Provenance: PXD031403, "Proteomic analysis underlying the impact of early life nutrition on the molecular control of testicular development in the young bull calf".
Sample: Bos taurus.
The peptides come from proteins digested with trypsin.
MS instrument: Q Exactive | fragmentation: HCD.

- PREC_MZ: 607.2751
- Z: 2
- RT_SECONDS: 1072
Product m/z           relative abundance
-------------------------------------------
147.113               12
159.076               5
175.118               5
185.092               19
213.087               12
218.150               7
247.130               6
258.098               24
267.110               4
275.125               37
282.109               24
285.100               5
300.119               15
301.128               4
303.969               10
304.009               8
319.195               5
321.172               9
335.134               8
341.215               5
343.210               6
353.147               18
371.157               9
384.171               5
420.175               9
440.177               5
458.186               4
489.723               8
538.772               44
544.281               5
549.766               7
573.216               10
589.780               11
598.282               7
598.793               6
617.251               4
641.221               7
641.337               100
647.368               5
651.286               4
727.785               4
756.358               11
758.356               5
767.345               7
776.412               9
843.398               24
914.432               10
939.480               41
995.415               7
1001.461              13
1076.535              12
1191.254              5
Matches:
1. DPSASDPGGSPAR (prob. 0.99)
Modified residues: none
Molecular formula: C48H76N16O21
Theoretical neutral mass: 1212.5371 Da
Matched intensity: 49%
Bonds covered: 9 of 12
Source protein: Vinexin (SORBS3, A0A3Q1M0U3)
Location: 403-415
Observed mass: 1212.536 Da
Stretches of unproven order: G8-S10, P11-A12
Peak identities: int. SA = 159.076; y1 = 175.118; a2 = 185.092; b2 = 213.087; b3-H2O = 282.109; b3 = 300.119; y7 2+ = 321.172; y3 = 343.210; b4-H2O = 353.147; b4 = 371.157; b5-H2O = 440.177; b5 = 458.186; y6 = 544.281; y12 2+ = 549.766; b6 = 573.216; prec-H2O 2+ = 598.282; y7 = 641.337; y8 = 756.358; y9 = 843.398; y10 = 914.432; y11 = 1001.461